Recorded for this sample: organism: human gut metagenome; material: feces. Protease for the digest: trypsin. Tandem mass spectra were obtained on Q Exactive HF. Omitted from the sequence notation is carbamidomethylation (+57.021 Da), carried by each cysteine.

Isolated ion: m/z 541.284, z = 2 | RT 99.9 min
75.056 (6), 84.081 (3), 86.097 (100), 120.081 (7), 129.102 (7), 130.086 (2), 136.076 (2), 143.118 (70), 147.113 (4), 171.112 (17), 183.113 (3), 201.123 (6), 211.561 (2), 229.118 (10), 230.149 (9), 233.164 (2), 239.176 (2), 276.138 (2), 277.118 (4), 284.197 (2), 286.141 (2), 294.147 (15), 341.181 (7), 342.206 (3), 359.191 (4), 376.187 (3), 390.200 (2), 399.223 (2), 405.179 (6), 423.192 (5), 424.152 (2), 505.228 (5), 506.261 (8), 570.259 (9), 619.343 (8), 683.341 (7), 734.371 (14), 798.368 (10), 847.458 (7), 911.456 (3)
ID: GIIDLFEM(ox)K
P(correct): 0.99
Other possibilities: none
Molecular formula: C49H80N10O15S; Share of listed intensity explained: 93%; Bond coverage: 7 of 8; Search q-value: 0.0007; Precursor neutral mass: 1080.553 Da
What each peak is: {"84.081": "imm. K-17", "86.097": "imm. L/I", "120.081": "imm. F", "129.102": "y1-18", "130.086": "y1-17", "143.118": "a2", "147.113": "y1", "171.112": "b2", "201.123": "internal ID-28", "229.118": "internal ID", "230.149": "y2-64", "276.138": "y2-18", "277.118": "y2-17", "284.197": "b3", "294.147": "y2", "342.206": "internal IID", "359.191": "y3-64", "376.187": "internal DLF", "390.200": "internal LFE", "399.223": "b4", "405.179": "y3-18", "423.192": "y3", "424.152": "internal FEM(ox)", "505.228": "internal DLFE", "506.261": "y4-64", "570.259": "y4", "619.343": "y5-64", "683.341": "y5", "734.371": "y6-64", "798.368": "y6", "847.458": "y7-64", "911.456": "y7"}